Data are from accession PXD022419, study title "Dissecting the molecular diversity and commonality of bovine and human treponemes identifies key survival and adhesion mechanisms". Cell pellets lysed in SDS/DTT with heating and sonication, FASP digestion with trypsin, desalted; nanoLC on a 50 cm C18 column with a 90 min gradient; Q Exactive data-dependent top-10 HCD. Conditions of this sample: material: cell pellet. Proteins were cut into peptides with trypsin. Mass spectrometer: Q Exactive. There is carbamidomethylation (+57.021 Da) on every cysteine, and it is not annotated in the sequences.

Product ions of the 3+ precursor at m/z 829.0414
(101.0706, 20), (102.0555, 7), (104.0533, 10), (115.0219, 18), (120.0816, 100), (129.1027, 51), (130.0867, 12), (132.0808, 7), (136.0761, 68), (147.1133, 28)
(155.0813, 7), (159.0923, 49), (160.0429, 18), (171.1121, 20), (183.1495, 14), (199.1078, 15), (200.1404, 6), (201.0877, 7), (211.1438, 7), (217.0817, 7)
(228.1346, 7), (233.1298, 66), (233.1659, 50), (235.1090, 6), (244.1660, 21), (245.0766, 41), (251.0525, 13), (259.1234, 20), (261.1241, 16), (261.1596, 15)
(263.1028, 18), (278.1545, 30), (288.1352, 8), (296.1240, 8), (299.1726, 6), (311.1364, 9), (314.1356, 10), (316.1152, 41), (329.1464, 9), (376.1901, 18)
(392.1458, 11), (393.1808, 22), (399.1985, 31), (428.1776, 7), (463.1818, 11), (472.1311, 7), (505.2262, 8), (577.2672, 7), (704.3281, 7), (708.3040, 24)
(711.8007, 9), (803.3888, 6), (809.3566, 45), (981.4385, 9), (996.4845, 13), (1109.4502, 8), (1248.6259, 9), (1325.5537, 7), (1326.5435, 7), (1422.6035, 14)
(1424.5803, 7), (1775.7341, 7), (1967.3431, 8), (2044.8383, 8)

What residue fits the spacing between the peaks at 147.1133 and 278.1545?
The interval measures 131.0412 and matches methionine (M), residue mass 131.0405.

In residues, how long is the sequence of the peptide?
Residues: 20.

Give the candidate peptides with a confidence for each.
LFDEAQVPYPTDNWTWEDMK
How sure: 99%

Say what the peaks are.
F immonium = 120.0816; Y immonium = 136.0761; y1-H2O = 129.1027; a2 = 233.1659; W immonium = 159.0923; y6 = 809.3566; int DE = 245.0766; int DEA = 316.1152; y2 = 278.1545; y1 = 147.1133; y5 = 708.3040; y3 = 393.1808; int PT-CO = 171.1121; Q immonium = 101.0706; b3 = 376.1901; int FD = 263.1028; y2-NH3 = 261.1241; int PT = 199.1078; b2 = 261.1596; y11 = 1422.6035; y1-NH3 = 130.0867; int FDE = 392.1458; int FDEA = 463.1818; M immonium = 104.0533; int PTD = 314.1356; y11++ = 711.8007; int EAQ-H2O = 311.1364; int EAQ = 329.1464; b4 = 505.2262; int WT = 288.1352; int PTD-H2O = 296.1240; b6 = 704.3281; E immonium = 102.0555; int PTDN = 428.1776; int TD = 217.0817; int QV = 228.1346; int EA = 201.0877; y10 = 1325.5537; b7 = 803.3888; int AQV = 299.1726; int QV-CO = 200.1404; int FD-CO = 235.1090

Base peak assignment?
At m/z 120.0816: F immonium, corresponding to the immonium ion of phenylalanine.